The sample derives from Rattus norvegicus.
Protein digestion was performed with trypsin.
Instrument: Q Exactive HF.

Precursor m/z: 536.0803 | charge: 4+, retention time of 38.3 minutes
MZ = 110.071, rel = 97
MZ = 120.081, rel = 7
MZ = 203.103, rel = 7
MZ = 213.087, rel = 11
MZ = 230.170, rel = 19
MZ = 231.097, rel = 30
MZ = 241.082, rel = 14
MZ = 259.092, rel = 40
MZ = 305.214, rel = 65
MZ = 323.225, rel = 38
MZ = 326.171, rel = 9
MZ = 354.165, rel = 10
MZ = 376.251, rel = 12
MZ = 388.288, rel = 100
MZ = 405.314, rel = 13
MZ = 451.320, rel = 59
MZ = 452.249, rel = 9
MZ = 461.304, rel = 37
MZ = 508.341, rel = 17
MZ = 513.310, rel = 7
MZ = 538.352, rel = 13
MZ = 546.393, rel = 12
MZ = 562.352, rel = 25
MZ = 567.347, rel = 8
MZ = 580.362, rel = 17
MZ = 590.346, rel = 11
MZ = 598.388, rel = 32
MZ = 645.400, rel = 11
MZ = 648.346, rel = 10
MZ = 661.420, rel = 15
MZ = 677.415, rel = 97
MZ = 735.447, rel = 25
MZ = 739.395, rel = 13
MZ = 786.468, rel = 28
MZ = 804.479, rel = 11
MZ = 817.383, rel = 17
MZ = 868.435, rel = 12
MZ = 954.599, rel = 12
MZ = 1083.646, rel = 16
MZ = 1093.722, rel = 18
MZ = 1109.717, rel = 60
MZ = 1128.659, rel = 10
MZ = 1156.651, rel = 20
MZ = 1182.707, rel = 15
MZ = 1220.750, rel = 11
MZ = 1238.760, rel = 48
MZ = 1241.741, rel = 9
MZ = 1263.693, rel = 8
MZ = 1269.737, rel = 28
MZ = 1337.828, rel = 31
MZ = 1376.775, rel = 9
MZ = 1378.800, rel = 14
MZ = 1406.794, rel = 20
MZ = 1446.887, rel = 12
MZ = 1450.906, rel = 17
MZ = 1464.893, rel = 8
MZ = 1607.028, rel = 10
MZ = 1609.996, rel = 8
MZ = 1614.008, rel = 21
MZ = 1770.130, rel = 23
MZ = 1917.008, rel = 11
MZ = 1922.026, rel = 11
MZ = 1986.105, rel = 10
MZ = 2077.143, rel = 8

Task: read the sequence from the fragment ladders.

With m/z 536.0803 and charge 4+, the precursor has a neutral mass of 2140.292 Da.

Here is the y series, read from the C-terminus and starting from water plus a proton (19.018):
y1 451.320: +432.302 = K(+304.21)
y2 580.362: +129.042 = E
y3 677.415: +97.053 = P
y4 1109.717: +432.302 = K(+304.21)
y5 1238.760: +129.043 = E
y6 1337.828: +99.068 = V
y7 1770.130: +432.302 = K(+304.21)
Remaining mass between the last y ion and MH+: 371.17 = an unread stretch

Stepping through the b ions from the N-terminus, beginning from a proton (1.007):
b2 259.092: +258.085 = a mass that would fit E + E
b4 804.479: +545.387 = perhaps K(+304.21) + L/I (order unknown)
b(n) 1464.893: +660.414 = an unread stretch
Going from the last b ion to the whole peptide (MH+ minus water): 658.40 = an unread stretch

From b 259.092, y 1770.130 and the neutral mass: 113.08 = L/I

What the steps support is [gap 258.085]LK[+304.2071]VEK[+304.2071]PEK[+304.2071]; they leave the rest open. I and L are not distinguished.

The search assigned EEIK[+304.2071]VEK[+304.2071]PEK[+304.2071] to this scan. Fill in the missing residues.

- EE: calculated 258.085, observed 258.085
The peptide's calculated mass is 2140.293 Da.

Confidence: near certain
Fragment annotation:
a2 231.10
b2-H2O 241.08
b2 259.09
tag ion 305.21
b3-H2O 354.17
y1 451.32
y2-H2O 562.35
y2 580.36
K[+304.2071]VE internal 661.42
y3 677.42
b4-H2O 786.47
b4 804.48
K[+304.2071]VEK[+304.2071] internal 1093.72
y4 1109.72
y5-H2O 1220.75
y5 1238.76
y6 1337.83
b7-H2O 1446.89
b7 1464.89
y7 1770.13